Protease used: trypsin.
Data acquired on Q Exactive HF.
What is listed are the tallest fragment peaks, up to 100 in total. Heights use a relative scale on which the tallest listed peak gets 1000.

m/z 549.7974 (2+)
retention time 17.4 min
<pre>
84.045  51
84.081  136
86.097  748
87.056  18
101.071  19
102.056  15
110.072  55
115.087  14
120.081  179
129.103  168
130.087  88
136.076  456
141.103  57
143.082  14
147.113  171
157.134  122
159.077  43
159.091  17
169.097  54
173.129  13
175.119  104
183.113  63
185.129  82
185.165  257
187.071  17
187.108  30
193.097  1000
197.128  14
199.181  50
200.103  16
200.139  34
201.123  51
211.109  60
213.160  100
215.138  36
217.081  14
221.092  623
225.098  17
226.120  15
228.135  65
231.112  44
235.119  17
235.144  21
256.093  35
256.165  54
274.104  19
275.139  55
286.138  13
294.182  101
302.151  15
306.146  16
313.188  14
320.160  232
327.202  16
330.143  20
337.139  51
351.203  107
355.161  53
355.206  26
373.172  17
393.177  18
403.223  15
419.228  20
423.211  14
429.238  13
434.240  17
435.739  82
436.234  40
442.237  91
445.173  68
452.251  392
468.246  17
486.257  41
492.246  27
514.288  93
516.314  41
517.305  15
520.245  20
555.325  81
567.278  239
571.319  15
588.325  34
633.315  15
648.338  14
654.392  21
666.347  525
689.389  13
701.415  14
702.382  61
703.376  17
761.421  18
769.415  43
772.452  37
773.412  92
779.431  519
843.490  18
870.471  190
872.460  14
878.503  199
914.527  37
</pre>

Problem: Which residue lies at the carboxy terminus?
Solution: K, lysine.

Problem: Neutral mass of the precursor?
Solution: 1097.580 Da [(m/z − 1.00728) × 2].

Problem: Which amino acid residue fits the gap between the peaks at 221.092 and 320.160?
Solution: The peaks are 99.068 apart, matching valine (V) with residue mass 99.068.

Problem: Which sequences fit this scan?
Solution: GYVIVDTGFK
Confidence in the match: 0.90

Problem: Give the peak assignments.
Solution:
- a2, 193.097
- imm. L/I, 86.097
- b2, 221.092
- y6, 666.347
- y7, 779.431
- imm. Y, 136.076
- y4, 452.251
- internal VI-CO, 185.165
- y5, 567.278
- b3, 320.160
- y8, 878.503
- imm. F, 120.081
- y1, 147.113
- y1-H2O, 129.103
- imm. K-NH3, 84.081
- y3, 351.203
- y2, 294.182
- internal VI, 213.160
- y1-NH3, 130.087
- y5-H2O++, 275.139
- internal TG, 159.077
- internal DTG-H2O, 256.093
- internal DTG, 274.104
- y7-H2O, 761.421
- y4-H2O, 434.240
- internal VDTG, 373.172
- internal TGF, 306.146
- b3-H2O, 302.151
- y6-H2O, 648.338
- internal DT, 217.081
- internal IVDT, 429.238